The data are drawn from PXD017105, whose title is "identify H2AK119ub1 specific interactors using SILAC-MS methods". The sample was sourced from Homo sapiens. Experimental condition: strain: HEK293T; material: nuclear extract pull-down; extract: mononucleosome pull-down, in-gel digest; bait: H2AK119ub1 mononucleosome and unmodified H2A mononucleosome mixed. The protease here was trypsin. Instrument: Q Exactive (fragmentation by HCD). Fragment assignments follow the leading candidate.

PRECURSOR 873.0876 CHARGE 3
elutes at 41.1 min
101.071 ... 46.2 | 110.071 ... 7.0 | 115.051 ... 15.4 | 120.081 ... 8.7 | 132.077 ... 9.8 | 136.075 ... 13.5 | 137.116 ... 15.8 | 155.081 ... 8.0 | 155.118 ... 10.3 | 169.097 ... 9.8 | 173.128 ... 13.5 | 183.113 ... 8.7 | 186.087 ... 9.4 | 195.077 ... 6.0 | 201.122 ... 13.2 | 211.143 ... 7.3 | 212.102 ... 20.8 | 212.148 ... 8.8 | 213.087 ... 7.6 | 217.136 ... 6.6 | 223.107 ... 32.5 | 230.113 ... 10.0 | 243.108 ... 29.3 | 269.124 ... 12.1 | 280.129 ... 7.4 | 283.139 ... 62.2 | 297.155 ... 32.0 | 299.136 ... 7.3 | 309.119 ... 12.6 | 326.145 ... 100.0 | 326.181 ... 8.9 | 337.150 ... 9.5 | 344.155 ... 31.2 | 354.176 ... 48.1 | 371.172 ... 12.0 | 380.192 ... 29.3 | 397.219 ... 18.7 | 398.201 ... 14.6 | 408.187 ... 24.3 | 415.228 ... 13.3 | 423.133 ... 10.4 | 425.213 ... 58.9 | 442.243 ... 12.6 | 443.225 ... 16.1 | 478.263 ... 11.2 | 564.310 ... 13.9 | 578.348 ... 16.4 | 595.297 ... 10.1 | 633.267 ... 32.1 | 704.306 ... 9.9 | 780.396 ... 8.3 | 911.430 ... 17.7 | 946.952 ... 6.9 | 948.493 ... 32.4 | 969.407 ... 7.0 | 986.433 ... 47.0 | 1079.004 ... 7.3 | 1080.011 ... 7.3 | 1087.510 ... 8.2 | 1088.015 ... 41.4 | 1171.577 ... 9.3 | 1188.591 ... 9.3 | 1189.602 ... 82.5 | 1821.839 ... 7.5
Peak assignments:
- y2, 212.148
- y4, 442.243
- y5, 578.348
- y7, 780.396
- y9, 948.493
- y12, 1189.602
- y12(2+), 595.297
- y17, 1821.839
- y17(2+), 911.430
- y18(2+), 946.952
- y21(2+), 1088.015
- b2, 115.051
- b3, 243.108
- b4, 344.155
- b5, 443.225
- y1-H2O, 137.116
- y12-H2O, 1171.577
- y21-H2O(2+), 1079.004
- b4-H2O, 326.145
- b5-H2O, 425.213
- b22-NH3(2+), 1080.011
- a5, 415.228
- int PG, 155.081
- int AP, 169.097
- int TV-CO, 173.128
- int TV-H2O, 183.113
- int GQ, 186.087
- int TV, 201.122
- int PL, 211.143
- int QT-H2O, 212.102
- int DP, 213.087
- int QT, 230.113
- int PGQ, 283.139
- int QAP, 297.155
- int PGQA, 354.176
- int PLC(cam), 371.172
- int C(cam)FD, 423.133
- int PGQAPL, 564.310
- int PLC(cam)FD, 633.267
- imm(Q), 101.071
- imm(F), 120.081
Candidates:
- GGQTVPGQAPLC(cam)FDPGSPASDK(+8)TEGK(+8), probability 90%
Chemical formula: C98[13C]12H173N27[15N]4O40S; Theoretical neutral mass: 2616.2461 Da; Taxon: Homo sapiens; Neutral mass: 2616.241 Da